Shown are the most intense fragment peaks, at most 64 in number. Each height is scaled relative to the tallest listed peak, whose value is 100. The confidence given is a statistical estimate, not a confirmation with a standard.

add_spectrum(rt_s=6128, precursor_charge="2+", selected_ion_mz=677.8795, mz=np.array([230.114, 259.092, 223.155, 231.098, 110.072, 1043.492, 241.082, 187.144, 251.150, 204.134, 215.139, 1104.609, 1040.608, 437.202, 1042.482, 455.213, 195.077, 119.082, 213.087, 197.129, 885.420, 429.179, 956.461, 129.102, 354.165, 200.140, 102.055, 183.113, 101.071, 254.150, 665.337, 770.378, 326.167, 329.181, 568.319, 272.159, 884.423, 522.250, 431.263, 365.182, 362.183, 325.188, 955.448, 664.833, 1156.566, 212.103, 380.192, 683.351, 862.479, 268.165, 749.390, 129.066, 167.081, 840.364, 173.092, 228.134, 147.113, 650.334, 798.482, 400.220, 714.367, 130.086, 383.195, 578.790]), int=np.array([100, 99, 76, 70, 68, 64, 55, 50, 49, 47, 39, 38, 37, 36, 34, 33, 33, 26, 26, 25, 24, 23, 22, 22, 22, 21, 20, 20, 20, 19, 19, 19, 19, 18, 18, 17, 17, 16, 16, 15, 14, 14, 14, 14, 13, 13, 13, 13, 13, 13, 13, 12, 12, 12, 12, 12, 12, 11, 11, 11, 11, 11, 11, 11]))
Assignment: HIEIIVSQM[Oxidation]LR, 0.99
Elemental formula: C59H103N17O17S
Theoretical neutral mass: 1353.7439 Da
Mass error: +0.4 ppm
Matched intensity: 23%
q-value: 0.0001
Protein: Bifunctional DNA-directed RNA polymerase subunit beta-beta' (rpoBC, O25806)
Position in protein: 2762-2772
Observed mass: 1353.744 Da
Stretches of unproven order: H1-I2, S7-R11
Ions assigned: 101.071: immonium Q; 102.055: immonium E; 110.072: immonium H; 223.155: a2; 251.150: b2; 362.183: b3-18; 380.192: b3; 650.334: y5; 749.390: y6; 798.482: y7-64; 862.479: y7; 1040.608: y9-64; 1104.609: y9
Another precursor seems to contribute: EEITQVATISANSDHNIGK (3+), giving 147.113: y1; 204.134: y2; 259.092: b2; 431.263: y4; 568.319: y5; 683.351: y6; 770.378: y7; 884.423: y8

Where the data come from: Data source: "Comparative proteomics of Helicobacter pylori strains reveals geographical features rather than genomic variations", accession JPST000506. Enzyme: trypsin.